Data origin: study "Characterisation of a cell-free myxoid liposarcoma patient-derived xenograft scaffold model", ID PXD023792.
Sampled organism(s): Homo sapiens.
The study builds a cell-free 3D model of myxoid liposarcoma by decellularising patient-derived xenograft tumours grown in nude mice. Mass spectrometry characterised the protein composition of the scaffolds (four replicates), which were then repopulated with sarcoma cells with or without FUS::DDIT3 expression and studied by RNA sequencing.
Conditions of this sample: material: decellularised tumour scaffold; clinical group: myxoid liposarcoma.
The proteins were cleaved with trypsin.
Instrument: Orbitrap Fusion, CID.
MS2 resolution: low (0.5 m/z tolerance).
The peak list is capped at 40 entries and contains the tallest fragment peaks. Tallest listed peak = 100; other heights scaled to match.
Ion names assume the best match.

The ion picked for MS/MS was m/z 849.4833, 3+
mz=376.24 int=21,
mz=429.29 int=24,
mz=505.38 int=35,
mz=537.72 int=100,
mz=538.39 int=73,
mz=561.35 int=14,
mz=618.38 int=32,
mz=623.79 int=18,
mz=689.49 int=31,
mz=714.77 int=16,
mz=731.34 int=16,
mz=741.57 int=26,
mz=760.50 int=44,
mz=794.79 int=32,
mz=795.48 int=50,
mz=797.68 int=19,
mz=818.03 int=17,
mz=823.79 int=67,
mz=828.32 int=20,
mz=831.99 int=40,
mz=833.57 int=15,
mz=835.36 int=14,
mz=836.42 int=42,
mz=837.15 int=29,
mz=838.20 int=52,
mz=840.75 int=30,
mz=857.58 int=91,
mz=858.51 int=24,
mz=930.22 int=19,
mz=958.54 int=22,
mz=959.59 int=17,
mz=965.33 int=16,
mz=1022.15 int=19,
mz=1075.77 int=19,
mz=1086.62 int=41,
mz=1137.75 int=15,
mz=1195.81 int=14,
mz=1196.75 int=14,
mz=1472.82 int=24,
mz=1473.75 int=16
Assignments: y1 at 376.24; y2 at 505.38; y3 at 618.38; y4 at 689.49; y5 at 760.50; y6 at 857.58; y6++ at 429.29; y7 at 958.54; y9 at 1086.62; y13 at 1472.82; y15++ at 838.20; b7++ at 537.72; b9++ at 623.79; b11++ at 731.34; b17++ at 965.33; y14++ or b13++ at 794.79; y6 13C at 858.51; y13 13C at 1473.75
Best candidate: [+229.1629]-RLLLFSDGNSQGATPAAIEK[+229.1629]
Estimated confidence: very high
PTMs: a TMT 6/10/11-plex tag on the N-terminus and a TMT 6/10/11-plex tag on K20
Chemical formula: C107[13C]8H190N28[15N]2O34
Monoisotopic mass: 2545.4270 Da
Error: +0.4 ppm
Matched intensity: 52%
Backbone bonds with an ion: 11 of 19
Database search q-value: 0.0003
Source protein: Collagen alpha-1(VI) chain (COL6A1, P12109)
Taxon: Homo sapiens
Observed mass: 2545.428 Da
Order not shown by the fragments: R1-F5, S6-D7, G8-N9, S10-Q11, G12-A13